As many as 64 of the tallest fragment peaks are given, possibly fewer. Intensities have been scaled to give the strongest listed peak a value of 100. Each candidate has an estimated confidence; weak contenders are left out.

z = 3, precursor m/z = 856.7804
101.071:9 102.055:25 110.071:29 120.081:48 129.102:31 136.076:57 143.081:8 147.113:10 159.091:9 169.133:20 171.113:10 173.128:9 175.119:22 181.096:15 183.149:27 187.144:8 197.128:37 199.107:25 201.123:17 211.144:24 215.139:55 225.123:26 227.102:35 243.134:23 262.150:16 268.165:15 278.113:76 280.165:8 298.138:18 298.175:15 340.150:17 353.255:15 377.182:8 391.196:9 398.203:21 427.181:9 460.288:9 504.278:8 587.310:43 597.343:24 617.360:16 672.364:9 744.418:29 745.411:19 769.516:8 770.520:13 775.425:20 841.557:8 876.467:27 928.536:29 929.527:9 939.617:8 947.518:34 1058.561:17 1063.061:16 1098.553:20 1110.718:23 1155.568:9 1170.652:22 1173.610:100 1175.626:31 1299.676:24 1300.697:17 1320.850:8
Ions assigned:
175.119 y1 +R
460.288 y4 +ALT
597.343 y5 +H
744.418 y6 +F
928.536 y8 +AI
1170.652 y10 +LE
243.134 b2 +EL
225.123 b2-H2O
340.150 b3-H2O
427.181 b4-H2O
102.055 a1
215.139 a2
398.203 internal PTAQ
101.071 Q immonium
110.071 H immonium
120.081 F immonium
Best hit: ELDSPTAQLSNLELEAIFHALTR, probability 90%
Elemental formula: C113H182N30O38
Calculated monoisotopic mass: 2567.3231 Da
Bond coverage: 7 of 22
Order not shown by the fragments: E1-L2, D3-E13, L14-E15, A16-I17, A20-T22

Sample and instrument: Organism of origin: Drosophila melanogaster. Protease for the digest: trypsin. The peptide ions were fragmented by HCD; the mass spectrometer was Q Exactive.